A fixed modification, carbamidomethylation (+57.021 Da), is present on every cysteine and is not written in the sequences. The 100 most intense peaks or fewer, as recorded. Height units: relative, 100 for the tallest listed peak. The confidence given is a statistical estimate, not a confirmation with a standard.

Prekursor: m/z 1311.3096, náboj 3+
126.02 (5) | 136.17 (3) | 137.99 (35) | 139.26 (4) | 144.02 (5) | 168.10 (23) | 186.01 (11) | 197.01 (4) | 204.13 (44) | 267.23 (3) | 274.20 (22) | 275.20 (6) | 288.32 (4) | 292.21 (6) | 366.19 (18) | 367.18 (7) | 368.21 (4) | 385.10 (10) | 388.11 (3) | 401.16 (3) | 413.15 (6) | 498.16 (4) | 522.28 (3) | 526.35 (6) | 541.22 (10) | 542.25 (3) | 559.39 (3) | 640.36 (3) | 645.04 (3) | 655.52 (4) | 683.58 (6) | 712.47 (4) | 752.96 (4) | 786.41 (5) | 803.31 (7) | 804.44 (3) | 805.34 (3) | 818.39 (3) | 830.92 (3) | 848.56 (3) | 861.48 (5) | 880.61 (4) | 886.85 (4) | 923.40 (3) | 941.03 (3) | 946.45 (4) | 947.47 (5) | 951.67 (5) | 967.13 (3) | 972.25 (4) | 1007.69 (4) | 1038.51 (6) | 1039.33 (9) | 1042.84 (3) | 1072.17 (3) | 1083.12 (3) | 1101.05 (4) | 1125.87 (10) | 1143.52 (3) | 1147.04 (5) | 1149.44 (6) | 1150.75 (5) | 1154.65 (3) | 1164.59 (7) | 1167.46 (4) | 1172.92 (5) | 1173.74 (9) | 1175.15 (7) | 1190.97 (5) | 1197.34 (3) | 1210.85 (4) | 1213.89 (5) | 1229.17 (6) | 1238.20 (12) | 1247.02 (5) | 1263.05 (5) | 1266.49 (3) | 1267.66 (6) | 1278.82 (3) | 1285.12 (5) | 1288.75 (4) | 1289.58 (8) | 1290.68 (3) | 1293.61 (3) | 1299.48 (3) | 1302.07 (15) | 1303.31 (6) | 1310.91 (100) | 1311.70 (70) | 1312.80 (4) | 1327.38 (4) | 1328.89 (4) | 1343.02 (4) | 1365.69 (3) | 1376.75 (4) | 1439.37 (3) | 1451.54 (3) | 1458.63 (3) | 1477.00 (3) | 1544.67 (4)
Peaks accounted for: 168.10 -> b3-H2O; 1302.07 -> y23(2+); 186.01 -> b3; 541.22 -> y5; 1164.59 -> b22(2+); 1038.51 -> b11; 1229.17 -> b23(2+); 786.41 -> b15(2+); 1288.75 -> y12; 655.52 -> y6; 946.45 -> y8; 1458.63 -> b14; 542.25 -> y5 M+1; 136.17 -> immonium Y; 645.04 -> y12(2+); 1365.69 -> y24(2+); 818.39 -> y7
Top hit: GGASEHITTLAYQELPTADLMQEWGDAVQYNPAIIK via the M+1 peak, 25% / GGASEHITTLAYQELPTADLMQEWGDAVQ[Deamidated]YNPAIIK, 25%
A deamidated peptide is hard to tell from a heavier isotope of the unmodified one.
Neutral mass: 3930.907 Da (M+1 peak)

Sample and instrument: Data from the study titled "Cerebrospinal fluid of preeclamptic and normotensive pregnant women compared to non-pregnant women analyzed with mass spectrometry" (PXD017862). Source species: Homo sapiens. Experimental condition: material: cerebrospinal fluid; clinical group: non-pregnant. Protein digestion was performed with trypsin. Fragmentation was carried out by HCD, with Orbitrap Fusion Lumos as the instrument. Expect fragment mass errors of up to 0.5 m/z.